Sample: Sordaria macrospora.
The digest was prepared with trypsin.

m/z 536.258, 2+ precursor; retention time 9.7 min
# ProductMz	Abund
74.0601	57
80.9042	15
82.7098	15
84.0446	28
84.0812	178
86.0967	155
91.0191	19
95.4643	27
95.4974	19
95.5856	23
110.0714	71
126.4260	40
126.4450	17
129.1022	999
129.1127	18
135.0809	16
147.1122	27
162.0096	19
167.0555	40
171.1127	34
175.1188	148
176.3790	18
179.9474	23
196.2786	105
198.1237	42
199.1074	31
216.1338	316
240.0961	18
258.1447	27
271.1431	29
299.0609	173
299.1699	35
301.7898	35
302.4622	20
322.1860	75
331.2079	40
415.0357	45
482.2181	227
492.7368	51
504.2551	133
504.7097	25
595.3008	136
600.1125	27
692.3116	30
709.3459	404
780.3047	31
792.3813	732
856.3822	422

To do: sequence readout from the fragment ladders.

A neutral mass of 1070.501 Da follows from the precursor at m/z 536.258 with charge 2+.

y series from the C-terminal end, starting value H2O + H+ (19.018):
y1 175.1188: +156.1010 = R
y2 322.1860: +147.0672 = F
y3 482.2181: +160.0321 = C(+57.02)
y4 595.3008: +113.0827 = L/I
y5 709.3459: +114.0451 = N
y6 856.3822: +147.0363 = M(+15.99)
Taking the last y ion from MH+ leaves 215.13 = maybe K + S; order not shown

Sequence with mass gaps: [215.13 Da]M(ox)NLC(cam)FR. L = Leu or Ile.

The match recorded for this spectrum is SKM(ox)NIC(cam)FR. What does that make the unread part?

215.13 = SK (calculated 215.127)
The whole peptide comes to 1070.500 Da, against 1070.501 measured.

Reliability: 99%
Assignments:
immonium K-NH3: 84.0812
immonium L/I: 86.0967
immonium R: 129.1127
y(1): 175.1188
b(2)-H2O: 198.1237
b(2)-NH3: 199.1074
b(2): 216.1338
b(3)-CH4SO: 299.1699
y(2): 322.1860
y(3): 482.2181
y(7)(2+): 492.7368
parent-CH4SO(2+): 504.2551
y(4): 595.3008
y(5)-NH3: 692.3116
y(5): 709.3459
y(6)-CH4SO: 792.3813
y(6): 856.3822